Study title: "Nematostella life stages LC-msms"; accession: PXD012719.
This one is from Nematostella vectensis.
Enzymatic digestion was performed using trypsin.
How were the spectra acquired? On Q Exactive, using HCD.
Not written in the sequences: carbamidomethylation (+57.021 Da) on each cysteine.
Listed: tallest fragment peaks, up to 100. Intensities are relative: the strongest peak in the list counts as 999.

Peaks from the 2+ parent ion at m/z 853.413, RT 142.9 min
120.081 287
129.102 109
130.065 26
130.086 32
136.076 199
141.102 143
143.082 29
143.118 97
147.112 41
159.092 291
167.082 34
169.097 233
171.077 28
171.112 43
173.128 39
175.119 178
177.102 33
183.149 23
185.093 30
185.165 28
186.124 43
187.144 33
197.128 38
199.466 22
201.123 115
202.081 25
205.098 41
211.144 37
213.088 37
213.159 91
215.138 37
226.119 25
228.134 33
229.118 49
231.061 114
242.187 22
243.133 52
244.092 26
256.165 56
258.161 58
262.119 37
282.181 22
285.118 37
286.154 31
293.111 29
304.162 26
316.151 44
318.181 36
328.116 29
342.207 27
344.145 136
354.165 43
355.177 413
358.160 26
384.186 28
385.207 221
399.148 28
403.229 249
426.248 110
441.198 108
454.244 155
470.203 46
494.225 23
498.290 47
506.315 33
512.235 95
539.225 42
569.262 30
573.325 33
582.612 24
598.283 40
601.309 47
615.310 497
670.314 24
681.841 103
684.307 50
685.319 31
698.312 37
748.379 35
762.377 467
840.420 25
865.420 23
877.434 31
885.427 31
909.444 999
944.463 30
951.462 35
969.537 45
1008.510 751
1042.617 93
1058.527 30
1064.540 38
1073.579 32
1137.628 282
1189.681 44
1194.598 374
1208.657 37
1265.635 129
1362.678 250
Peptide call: DDLPAWVFFPDVER
Reliability: 0.99
Other candidates: none found
Modifications: none; Elemental formula: C81H112N18O23; Calculated monoisotopic mass: 1704.8148 Da; Taxon: Nematostella vectensis; Neutral mass: 1704.811 Da; Peptide ends: one end was not made by the enzyme; Residues the ladder does not order: P10-D11
Peaks accounted for:
120.081  F immonium
141.102  internal-PA-CO
159.092  W immonium
169.097  internal-PA
175.119  y1
183.149  internal-LP-CO
185.093  internal-PD-CO
201.123  internal-DL-CO
211.144  internal-LP
213.088  internal-PD
229.118  internal-DL
231.061  b2
282.181  internal-LPA
286.154  y2-H2O
304.162  y2
316.151  a3
344.145  b3
355.177  internal-PAW
403.229  y3
441.198  b4
454.244  internal-PAWV
494.225  b5-H2O
512.235  b5
598.283  y5-NH3
601.309  internal-PAWVF
615.310  y5
681.841  y11²⁺
698.312  b6
748.379  internal-PAWVFF
762.377  y6
909.444  y7
944.463  b8
1008.510  y8
1194.598  y9
1265.635  y10
1362.678  y11